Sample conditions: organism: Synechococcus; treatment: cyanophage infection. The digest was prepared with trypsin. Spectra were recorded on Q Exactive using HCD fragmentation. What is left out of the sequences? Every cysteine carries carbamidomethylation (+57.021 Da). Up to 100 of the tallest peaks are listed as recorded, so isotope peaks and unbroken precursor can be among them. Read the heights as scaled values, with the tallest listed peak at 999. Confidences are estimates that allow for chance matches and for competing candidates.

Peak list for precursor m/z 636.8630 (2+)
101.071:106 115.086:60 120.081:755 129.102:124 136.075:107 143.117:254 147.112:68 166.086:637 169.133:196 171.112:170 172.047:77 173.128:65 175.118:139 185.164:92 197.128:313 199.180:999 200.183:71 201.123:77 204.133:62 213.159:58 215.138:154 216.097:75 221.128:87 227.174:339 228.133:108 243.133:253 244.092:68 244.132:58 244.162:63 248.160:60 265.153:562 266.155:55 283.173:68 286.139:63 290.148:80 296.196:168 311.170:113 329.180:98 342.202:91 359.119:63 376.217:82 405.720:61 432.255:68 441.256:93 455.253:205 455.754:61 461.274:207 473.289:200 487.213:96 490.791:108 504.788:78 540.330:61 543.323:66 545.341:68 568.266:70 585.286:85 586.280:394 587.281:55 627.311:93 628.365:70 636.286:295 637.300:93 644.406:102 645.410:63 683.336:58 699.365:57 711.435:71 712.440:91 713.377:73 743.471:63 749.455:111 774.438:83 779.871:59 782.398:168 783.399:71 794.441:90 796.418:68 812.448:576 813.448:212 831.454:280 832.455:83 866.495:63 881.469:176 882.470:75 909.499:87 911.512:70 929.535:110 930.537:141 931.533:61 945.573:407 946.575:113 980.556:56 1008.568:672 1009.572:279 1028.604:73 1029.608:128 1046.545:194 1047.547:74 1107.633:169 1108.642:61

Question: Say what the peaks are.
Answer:
imm. Q	101.071
imm. F	120.081
y1	166.086
internal-VP-CO	169.133
internal-VP	197.128
a2	199.180
a2 isotope	200.183
internal-DQ-CO	216.097
b2	227.174
internal-DQ	244.092
y2	265.153
y2 isotope	266.155
internal-VPV	296.196
b3	342.202
internal-DQD	359.119
b8²⁺	455.253
b8²⁺ isotope	455.754
y4	461.274
internal-DQDK	487.213
b9²⁺	504.788
b5	585.286
b6	713.377
b7-H2O	794.441
b7	812.448
b7 isotope	813.448
b8	909.499
b9	1008.568
b9 isotope	1009.572
y9	1046.545
y9 isotope	1047.547
b10	1107.633
b10 isotope	1108.642

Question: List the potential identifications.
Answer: LIDQDKVPVVF (secure, 99%)